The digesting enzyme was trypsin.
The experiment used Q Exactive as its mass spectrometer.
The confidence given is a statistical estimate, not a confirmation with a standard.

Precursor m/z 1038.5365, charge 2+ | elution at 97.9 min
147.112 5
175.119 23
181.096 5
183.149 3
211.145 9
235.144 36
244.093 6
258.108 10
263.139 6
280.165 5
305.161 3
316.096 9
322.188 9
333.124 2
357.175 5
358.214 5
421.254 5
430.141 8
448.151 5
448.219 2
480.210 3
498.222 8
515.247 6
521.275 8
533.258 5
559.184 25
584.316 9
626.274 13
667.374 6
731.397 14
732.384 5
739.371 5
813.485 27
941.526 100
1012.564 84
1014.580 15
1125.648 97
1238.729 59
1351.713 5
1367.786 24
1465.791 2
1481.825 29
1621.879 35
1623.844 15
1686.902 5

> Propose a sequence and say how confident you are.
YVQGM(ox)NEILAPIFYVFR
Est. probability: 0.99

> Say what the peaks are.
y7: 941.526
y9: 1125.648
y8: 1012.564
y10: 1238.729
a2: 235.144
y14-CH4SO: 1621.879
y12: 1481.825
y11: 1367.786
y1: 175.119
y5: 731.397
y4: 584.316
y2: 322.188
internal-PI: 211.145
internal-PIFY: 521.275
internal-NE: 244.093
b2: 263.139
internal-NEI: 357.175
internal-GM(ox)NE: 448.151
y3: 421.254
internal-PIF: 358.214
internal-PI-CO: 183.149
y2-NH3: 305.161
b4: 448.219
internal-QGM(ox): 333.124

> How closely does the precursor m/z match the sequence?
The calculated m/z comes out at 1038.5348, for an error of +1.7 ppm.